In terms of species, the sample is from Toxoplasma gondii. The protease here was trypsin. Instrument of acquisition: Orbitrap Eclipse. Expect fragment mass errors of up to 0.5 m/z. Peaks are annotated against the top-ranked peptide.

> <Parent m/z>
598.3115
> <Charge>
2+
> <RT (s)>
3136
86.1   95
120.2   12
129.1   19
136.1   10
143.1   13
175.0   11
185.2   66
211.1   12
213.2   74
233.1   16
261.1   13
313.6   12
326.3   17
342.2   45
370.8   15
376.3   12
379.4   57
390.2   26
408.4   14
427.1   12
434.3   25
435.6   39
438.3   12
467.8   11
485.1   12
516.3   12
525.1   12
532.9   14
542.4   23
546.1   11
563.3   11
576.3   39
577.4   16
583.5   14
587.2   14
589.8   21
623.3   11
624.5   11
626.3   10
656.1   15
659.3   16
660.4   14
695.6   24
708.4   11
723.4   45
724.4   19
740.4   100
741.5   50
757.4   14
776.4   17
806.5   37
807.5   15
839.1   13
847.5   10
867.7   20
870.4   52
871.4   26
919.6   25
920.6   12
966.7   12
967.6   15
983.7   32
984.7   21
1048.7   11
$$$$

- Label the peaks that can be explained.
  120.2 = imm. F; 175.0 = y1; 185.2 = a2; 213.2 = b2; 326.3 = b3; 390.2 = y3; 435.6 = y7^2; 576.3 = y5; 577.4 = y5 iso1; 723.4 = y6; 724.4 = y6 iso1; 806.5 = b7; 807.5 = b7 iso1; 870.4 = y7; 871.4 = y7 iso1; 983.7 = y8; 984.7 = y8 iso1

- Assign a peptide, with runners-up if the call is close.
  LVLFM(ox)ADQSR
Assignment confidence: firm
Runners-up: none

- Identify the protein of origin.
  Transmembrane protein (TGME49_235660, S8EWF9), residues 483 to 492.

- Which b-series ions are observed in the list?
  b2, b3 and b7.

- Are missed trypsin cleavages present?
  No missed sites.

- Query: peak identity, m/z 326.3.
  m/z 326.3: b3, the first 3 residues (LVL), charge 1+.